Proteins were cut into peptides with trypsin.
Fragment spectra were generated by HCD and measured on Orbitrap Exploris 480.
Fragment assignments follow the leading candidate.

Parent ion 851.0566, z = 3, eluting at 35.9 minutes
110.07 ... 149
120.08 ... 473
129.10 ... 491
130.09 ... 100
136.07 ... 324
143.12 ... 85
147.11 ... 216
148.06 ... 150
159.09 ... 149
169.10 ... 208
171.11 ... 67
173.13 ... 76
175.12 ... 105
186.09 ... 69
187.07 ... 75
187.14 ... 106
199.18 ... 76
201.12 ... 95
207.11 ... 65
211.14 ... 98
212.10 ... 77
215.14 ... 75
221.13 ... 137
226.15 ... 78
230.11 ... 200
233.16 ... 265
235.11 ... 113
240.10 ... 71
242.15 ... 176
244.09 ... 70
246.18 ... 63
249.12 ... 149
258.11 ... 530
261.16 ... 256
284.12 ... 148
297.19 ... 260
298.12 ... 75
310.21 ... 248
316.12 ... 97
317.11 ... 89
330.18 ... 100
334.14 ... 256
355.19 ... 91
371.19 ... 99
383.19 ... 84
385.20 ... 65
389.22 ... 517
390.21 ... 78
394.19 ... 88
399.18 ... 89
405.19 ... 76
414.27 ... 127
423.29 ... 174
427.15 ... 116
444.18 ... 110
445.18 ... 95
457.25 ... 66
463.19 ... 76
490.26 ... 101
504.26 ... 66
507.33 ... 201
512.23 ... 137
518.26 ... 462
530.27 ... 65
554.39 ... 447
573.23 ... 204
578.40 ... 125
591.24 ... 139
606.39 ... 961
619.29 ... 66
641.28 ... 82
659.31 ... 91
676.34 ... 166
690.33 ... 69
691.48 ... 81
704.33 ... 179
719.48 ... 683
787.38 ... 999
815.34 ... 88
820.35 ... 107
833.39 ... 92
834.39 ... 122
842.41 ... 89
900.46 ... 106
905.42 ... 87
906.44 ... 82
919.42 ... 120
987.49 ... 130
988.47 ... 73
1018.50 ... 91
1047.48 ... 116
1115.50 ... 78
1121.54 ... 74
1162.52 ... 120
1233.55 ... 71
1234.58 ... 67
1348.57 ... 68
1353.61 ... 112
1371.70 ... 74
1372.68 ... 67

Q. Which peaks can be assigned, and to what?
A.
ion	m/z
imm H	110.07
imm F	120.08
y1-18	129.10
y1-17	130.09
imm Y	136.07
y1	147.11
a2	207.11
b2	235.11
int PAD	284.12
b3-18	330.18
int PADV	383.19
y7(2+)	394.19
y3	405.19
y4	504.26
int PADVE	512.23
y5	619.29
y6	690.33
y7	787.38
b7	820.35
y8	900.46
b8	919.42
y9	987.49
b9	1047.48
b10	1162.52
b11	1233.55
b12	1348.57

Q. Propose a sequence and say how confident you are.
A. FSIYGHDVQDADDTSIPADVEEK (confidence 0.99)

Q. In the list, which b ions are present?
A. b2, b7, b8, b9, b10, b11 and b12.

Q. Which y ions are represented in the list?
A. y1, y3, y4, y5, y6, y7, y8 and y9.